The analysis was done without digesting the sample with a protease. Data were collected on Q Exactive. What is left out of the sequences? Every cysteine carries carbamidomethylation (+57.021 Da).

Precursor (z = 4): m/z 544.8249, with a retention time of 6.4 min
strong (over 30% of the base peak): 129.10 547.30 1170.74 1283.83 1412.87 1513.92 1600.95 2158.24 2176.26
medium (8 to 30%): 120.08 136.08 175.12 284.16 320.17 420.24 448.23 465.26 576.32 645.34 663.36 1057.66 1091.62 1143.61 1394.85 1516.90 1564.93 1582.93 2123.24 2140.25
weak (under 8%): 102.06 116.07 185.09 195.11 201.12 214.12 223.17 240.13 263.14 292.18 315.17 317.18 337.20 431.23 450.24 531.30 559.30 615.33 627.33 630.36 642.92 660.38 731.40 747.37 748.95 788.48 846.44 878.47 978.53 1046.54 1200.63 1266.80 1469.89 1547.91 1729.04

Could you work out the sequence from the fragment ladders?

A precursor at m/z 544.8249 with charge 4+ means a neutral mass of 2175.270 Da.

y ladder, starting at 19.018 for water plus a proton, read from the C-terminus:
y1 175.12: +156.10 = R
y3 450.24: +275.12 = a gap consistent with F + Q, or K + M(+15.99)
y4 547.30: +97.06 = P
y5 660.38: +113.08 = L/I
y6 788.48: +128.10 = K
y8 1057.66: +269.18 = a gap consistent with L/I + R
y9 1170.74: +113.08 = L/I
y10 1283.83: +113.09 = L/I
y11 1412.87: +129.04 = E
y12 1513.92: +101.05 = T
y13 1600.95: +87.03 = S
y14 1729.04: +128.09 = K
MH+ exceeds the last y ion by 447.24, corresponding to a gap that this step does not resolve

b ladder, starting at 1.007 for a proton, read from the N-terminus:
b2 320.17: +319.16 = a gap consistent with R + Y
b3 448.23: +128.06 = Q
b4 576.32: +128.09 = K
b? 1516.90: +940.58 = a gap that this step does not resolve

That gives <gap 319.16>QKSTELL<gap 269.18>KLP<gap 275.12>R; these steps do not settle the rest. Each L may be isoleucine.

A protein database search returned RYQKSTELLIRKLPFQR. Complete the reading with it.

Gap 319.16 -> RY (319.164)
Gap 269.18 -> IR (269.185)
Gap 275.12 -> FQ (275.127)
The peptide's calculated mass is 2175.264 Da.

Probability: 99%
Interpreted peaks:
p 2176.26
y13 1600.95
y10 1283.83
y12 1513.92
y11 1412.87
y9 1170.74
y4 547.30
b4 576.32
b3 448.23
b2 320.17
b5-H2O 645.34
y8 1057.66
y1 175.12
imm Y 136.08
y11-H2O 1394.85
y13-H2O 1582.93
b12 1516.90
imm F 120.08
a3 420.24
b6-NH3 747.37
y6 788.48
y14 1729.04
y10-NH3 1266.80
imm E 102.06
y5 660.38
a2 292.18
y12-NH3²⁺ 748.95
y3 450.24